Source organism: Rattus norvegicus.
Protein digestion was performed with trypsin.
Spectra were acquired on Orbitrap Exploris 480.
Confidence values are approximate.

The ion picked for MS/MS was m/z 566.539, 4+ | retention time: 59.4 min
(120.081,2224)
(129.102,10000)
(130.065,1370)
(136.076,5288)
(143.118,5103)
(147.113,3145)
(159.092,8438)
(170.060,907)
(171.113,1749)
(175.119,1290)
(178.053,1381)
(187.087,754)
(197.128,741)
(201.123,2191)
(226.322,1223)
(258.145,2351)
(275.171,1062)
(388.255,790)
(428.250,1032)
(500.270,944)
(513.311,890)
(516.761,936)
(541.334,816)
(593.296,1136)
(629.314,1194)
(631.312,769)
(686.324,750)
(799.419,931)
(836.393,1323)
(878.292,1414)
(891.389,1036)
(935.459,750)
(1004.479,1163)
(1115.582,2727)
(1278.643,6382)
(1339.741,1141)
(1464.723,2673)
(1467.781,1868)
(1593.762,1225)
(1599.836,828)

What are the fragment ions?
- y1 +K, 147.11
- y2 +Q, 275.17
- y3 +L, 388.26
- y9, 1115.58
- y10 +Y, 1278.64
- y11 +W, 1464.72
- y12 +E, 1593.76
- b2 +AV, 171.11
- b4 +KE, 428.25
- b5 +L, 541.33
- b7 +EE, 799.42
- y1-H2O, 129.10
- y2-NH3, 258.15
- y10-NH3²⁺, 631.31
- a2, 143.12
- int. KELE, 500.27
- immonium Y, 136.08
- immonium W, 159.09

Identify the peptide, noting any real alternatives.
#1 AVKELEEWYARQDEQLQK (prob. 99%)

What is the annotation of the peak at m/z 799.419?
The ion observed at m/z 799.419 is b7. It represents the first 7 residues (AVKELEE), charge 1+.